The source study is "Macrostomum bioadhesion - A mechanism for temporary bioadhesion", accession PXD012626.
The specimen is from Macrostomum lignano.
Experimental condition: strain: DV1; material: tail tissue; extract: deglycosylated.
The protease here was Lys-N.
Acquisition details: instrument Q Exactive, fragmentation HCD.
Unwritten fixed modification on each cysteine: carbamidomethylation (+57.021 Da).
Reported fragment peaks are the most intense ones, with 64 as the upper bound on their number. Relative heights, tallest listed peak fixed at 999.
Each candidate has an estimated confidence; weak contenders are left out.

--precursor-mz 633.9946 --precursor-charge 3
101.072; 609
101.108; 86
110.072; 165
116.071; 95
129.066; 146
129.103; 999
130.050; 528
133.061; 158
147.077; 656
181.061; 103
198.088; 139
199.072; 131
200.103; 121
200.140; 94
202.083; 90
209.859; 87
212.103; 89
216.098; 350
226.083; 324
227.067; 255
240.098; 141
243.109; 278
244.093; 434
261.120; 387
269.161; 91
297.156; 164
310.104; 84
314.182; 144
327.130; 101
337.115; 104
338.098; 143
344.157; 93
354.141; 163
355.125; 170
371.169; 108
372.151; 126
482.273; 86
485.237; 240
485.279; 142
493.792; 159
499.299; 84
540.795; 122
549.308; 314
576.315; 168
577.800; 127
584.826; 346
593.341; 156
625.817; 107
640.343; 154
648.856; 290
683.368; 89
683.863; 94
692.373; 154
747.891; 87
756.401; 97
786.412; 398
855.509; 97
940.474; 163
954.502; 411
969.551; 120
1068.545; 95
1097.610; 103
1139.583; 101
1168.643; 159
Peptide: KEIRTNLNQAQSQQNQ 0.99
PTMs: none
Elemental formula: C76H130N28O29
Theoretical neutral mass: 1898.9559 Da
Precursor mass error: +3.2 ppm
Intensity explained: 47%
Backbone bonds with an ion: 9 of 15
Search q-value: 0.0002
Residues the ladder does not order: K1-L7
Labelled peaks: 147.077 [y1]; 101.072 [immonium Q]; 130.050 [y1-NH3]; 244.093 [y2-NH3]; 261.120 [y2]; 584.826 [b10++]; 549.308 [b9++]; 648.856 [b11++]; 243.109 [y2-H2O]; 576.315 [b10-NH3++]; 1168.643 [b10]; 640.343 [b11-NH3++]; 692.373 [b12++]; 129.066 [y1-H2O]; 485.279 [b8++]; 372.151 [y3-NH3]; 540.795 [b9-NH3++]; 969.551 [b8]; 371.169 [y3-H2O]; 1097.610 [b9]; 756.401 [b13++]; 855.509 [b7]; 683.863 [b12-NH3++]; 344.157 [int. QSQ]; 683.368 [b12-H2O++]; 747.891 [b13-NH3++]; 101.108 [a1]
Likely co-fragmented peptide: KANPAPSAERNI, charge 2, m/z 634.35; its peaks: 200.140 [b2]; 314.182 [b3]; 482.273 [b5]; 786.412 [y7]; 954.502 [y9]; 1068.545 [y10]; 1139.583 [y11]